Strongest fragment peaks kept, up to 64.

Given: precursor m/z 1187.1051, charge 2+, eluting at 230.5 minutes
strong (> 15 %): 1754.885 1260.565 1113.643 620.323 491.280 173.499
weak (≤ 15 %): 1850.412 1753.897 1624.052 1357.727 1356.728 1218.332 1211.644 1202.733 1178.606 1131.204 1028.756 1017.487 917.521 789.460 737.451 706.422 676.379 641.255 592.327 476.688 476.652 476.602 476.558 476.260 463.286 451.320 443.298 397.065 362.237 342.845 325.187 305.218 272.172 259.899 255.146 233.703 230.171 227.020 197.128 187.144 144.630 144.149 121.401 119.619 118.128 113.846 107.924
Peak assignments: 272.172 y2 | 476.260 y4 | 676.379 y6 | 789.460 y7 | 917.521 y8 | 1113.643 y10 | 1356.728 y12 | 1753.897 y16 | 362.237 b1 | 491.280 b2 | 620.323 b3 | 1017.487 b7 | 1260.565 b9 | 255.146 y2-NH3 | 1211.644 y11-NH3 | 463.286 a2 | 592.327 a3 | 197.128 int(PV) | 325.187 int(PVQ) | 641.255 int(PGQDQD)
Peptide matches:
1. (tmtpro)-GEEPGQDQDPVQLLSGFPR [0.99]
PTMs: a TMTpro tag on the N-terminus
Elemental formula: C97[13C]7H162N26[15N]2O35
Precursor error: +1.0 ppm
Matched intensity: 49%
Protein match: UBX domain-containing protein 1 (Ubxn1, Q922Y1)
Organism: Mus musculus

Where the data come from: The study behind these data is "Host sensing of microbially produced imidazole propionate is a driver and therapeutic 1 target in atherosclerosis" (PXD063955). The origin of the sample is Mus musculus. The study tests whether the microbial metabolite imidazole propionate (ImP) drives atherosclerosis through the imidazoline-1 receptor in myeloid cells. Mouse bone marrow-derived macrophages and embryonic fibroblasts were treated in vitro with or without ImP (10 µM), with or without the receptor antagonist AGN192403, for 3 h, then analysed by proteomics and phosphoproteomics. The digesting enzyme was trypsin. Acquisition: HCD on Orbitrap Fusion.